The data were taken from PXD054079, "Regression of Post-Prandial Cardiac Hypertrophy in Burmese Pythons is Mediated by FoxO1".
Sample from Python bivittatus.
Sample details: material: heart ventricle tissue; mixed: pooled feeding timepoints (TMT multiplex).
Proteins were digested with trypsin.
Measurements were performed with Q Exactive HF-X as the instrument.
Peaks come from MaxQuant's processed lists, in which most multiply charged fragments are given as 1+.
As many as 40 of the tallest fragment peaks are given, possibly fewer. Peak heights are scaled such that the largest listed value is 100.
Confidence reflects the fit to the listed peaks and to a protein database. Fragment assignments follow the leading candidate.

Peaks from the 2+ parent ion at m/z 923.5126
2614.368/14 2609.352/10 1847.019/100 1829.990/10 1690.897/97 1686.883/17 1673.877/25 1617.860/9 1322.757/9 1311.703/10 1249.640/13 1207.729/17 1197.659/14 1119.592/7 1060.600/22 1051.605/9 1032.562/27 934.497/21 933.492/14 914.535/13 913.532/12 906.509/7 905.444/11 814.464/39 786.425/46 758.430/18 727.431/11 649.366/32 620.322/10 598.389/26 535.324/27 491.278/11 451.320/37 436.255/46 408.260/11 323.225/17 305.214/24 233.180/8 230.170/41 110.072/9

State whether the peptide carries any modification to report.
Yes, the peptide is modified: a TMTpro tag on the N-terminus and a TMTpro tag on K10.

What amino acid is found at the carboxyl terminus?
Lysine, symbol K.

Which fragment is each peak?
110.072 → immonium H
305.214 → whole tag
408.260 → a1
436.255 → b1
451.320 → y1
535.324 → b2
598.389 → y2
649.366 → b3
727.431 → y3
758.430 → a4
786.425 → b4
814.464 → y4
913.532 → y5
914.535 → y5 iso1
933.492 → b5
1032.562 → b6
1060.600 → y6
1119.592 → b7
1197.659 → y7
1311.703 → y8

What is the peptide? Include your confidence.
[TMTpro]-MVNHFVSEFK[TMTpro] 0.99